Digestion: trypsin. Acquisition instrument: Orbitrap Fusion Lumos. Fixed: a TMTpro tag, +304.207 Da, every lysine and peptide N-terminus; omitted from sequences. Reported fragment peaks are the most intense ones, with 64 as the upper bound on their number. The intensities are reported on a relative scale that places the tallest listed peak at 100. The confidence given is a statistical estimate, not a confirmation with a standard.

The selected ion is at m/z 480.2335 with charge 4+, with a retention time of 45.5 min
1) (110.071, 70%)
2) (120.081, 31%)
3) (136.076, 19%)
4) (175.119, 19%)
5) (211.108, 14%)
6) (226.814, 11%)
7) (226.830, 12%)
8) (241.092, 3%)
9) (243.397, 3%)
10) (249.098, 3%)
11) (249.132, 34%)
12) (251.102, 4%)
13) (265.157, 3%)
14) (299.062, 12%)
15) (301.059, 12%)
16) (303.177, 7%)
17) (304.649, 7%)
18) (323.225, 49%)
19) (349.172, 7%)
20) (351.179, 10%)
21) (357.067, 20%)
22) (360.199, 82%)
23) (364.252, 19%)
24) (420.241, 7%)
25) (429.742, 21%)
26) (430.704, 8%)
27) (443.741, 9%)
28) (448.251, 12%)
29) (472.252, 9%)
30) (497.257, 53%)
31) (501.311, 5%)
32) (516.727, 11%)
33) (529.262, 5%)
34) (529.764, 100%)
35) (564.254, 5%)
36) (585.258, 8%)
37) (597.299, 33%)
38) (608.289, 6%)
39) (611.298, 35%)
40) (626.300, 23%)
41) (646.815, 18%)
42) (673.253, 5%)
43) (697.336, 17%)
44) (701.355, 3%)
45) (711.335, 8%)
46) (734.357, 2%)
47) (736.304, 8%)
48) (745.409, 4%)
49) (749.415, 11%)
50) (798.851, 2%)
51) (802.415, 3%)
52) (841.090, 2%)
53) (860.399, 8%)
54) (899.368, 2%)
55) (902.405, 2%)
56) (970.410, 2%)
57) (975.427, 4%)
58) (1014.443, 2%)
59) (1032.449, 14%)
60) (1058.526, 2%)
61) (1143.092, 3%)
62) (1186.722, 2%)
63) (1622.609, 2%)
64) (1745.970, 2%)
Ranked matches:
1) LN[Ammonia-loss]FSHGDYAEHGQR, probability 70%
Annotated peaks: imm. H at 110.071 | imm. F at 120.081 | imm. Y at 136.076 | y1 at 175.119 | y4++ at 249.132 | y2 at 303.177 | y5-H2O++ at 304.649 | y6++ at 349.172 | y3 at 360.199 | y7++ at 430.704 | b5++ at 443.741 | b6++ at 472.252 | y4 at 497.257 | y9++ at 516.727 | b7++ at 529.764 | y10++ at 585.258 | y5-H2O at 608.289 | b8++ at 611.298 | y5 at 626.300 | b9++ at 646.815 | y6 at 697.336 | b10++ at 711.335 | b4 at 749.415 | y7 at 860.399 | y8 at 975.427 | y9-H2O at 1014.443 | y9 at 1032.449 | b7 at 1058.526